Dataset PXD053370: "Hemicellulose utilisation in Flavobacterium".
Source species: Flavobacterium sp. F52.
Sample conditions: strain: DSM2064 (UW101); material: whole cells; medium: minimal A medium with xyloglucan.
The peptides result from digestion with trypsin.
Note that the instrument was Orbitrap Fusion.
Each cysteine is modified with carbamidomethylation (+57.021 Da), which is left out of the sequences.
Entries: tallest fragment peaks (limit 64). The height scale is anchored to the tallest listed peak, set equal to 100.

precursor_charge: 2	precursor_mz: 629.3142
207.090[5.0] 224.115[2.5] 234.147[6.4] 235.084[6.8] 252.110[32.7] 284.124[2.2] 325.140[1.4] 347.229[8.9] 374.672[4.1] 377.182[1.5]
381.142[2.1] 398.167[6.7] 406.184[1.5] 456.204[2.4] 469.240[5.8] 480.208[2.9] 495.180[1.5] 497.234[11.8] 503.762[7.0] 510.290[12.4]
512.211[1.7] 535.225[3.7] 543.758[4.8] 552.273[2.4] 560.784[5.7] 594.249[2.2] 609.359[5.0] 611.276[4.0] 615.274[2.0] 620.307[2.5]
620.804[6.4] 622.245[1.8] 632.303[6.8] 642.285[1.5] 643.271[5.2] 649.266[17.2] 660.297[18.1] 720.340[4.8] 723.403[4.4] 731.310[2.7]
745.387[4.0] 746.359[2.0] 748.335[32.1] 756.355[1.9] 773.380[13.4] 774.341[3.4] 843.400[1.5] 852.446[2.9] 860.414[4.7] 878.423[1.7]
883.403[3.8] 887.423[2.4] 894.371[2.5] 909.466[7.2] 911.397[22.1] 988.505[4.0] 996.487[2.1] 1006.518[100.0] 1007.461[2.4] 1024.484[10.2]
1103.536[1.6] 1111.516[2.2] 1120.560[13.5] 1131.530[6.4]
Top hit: HNPGENVYISK
Assignment confidence: 99%
Formula: C55H84N16O18 | Calculated mass: 1256.6149 Da | Error: -0.9 ppm | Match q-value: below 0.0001 | Order taken from the database: none
Assigned peaks:
y9: 1006.518
b2: 252.110
b7: 748.335
b8: 911.397
PGENVY internal: 660.297
b6: 649.266
y10: 1120.560
y4: 510.290
PGENV internal: 497.234
b9: 1024.484
y3: 347.229
y8: 909.466
y9++: 503.762
b2-NH3: 235.084
NPGE internal: 398.167
p-NH3++: 620.804
y2: 234.147
y10++: 560.784
y5: 609.359
a7: 720.340
y6: 723.403
b7++: 374.672
y9-H2O: 988.505
a8: 883.403
b5: 535.225
y7: 852.446
b7-NH3: 731.310
p-H2O++: 620.307
a2: 224.115
b8-NH3: 894.371
y10-NH3++: 552.273
b8++: 456.204
b9-NH3: 1007.461
b10: 1111.516
PGE internal: 284.124
a9: 996.487
y10-NH3: 1103.536
NVY internal: 377.182
b4: 406.184
b6++: 325.140